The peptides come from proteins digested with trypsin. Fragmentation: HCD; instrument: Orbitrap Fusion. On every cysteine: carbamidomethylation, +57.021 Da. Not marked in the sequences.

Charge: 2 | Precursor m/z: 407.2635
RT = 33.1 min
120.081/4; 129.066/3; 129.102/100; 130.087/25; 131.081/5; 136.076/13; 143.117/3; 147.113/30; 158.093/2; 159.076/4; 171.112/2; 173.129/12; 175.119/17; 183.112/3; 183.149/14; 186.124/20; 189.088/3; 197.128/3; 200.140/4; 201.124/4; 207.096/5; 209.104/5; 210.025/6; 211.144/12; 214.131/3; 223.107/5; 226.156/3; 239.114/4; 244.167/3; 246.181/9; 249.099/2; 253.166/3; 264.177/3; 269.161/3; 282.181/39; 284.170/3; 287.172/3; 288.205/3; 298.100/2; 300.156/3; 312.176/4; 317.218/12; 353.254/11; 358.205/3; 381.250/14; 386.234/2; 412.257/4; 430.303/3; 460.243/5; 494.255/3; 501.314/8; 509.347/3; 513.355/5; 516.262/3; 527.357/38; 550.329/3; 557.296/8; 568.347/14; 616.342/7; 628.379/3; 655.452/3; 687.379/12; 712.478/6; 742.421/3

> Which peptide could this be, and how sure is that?
TGKPIAVK - near certain

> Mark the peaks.
y1 at 147.11, y2 at 246.18, y3 at 317.22, y4 at 430.30, y5 at 527.36, y6 at 655.45, y7 at 712.48, b2 at 159.08, b3 at 287.17, b6 at 568.35, y1-H2O at 129.10, y1-NH3 at 130.09, b3-H2O at 269.16, b6-H2O at 550.33, a2 at 131.08, int. PIA at 282.18, int. PIAV at 381.25

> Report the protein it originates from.
Cold shock domain-containing protein E1 (CSDE1, O75534), residues 79 to 86.